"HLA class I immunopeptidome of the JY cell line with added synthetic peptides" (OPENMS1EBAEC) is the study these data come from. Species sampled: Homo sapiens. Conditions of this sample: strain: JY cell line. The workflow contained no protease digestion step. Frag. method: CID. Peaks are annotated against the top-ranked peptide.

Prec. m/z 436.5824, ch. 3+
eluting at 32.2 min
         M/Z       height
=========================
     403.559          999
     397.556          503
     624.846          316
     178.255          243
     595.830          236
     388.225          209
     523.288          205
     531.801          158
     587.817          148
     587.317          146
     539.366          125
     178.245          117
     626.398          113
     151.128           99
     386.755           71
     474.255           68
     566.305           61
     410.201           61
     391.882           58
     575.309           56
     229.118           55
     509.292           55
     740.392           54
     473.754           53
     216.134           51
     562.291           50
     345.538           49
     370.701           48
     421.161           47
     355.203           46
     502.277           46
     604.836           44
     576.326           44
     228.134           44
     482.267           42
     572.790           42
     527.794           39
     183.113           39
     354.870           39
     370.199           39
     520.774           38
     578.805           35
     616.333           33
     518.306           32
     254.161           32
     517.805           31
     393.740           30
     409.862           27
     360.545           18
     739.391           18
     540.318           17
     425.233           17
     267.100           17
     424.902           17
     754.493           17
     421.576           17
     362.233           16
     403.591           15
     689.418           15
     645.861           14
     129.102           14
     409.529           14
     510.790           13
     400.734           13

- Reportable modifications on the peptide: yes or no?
  No, nothing to report.

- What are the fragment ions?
  527.794 (y8²⁺), 576.326 (y9²⁺), 254.161 (b2), 400.734 (b6²⁺), 482.267 (b7²⁺), 531.801 (b8²⁺), 595.830 (b9²⁺), 228.134 (y2-H2O), 229.118 (y2-NH3), 473.754 (b7-NH3²⁺), 523.288 (b8-NH3²⁺), 587.317 (b9-NH3²⁺), 587.817 (b9-NH3²⁺ iso1)

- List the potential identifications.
  RPRARYYVQV
Probability: 0.99
Alternatives: none found

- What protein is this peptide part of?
  Interleukin-27 subunit beta (EBI3, Q14213), residues 194 to 203.

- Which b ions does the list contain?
  b2, b6, b7, b8 and b9.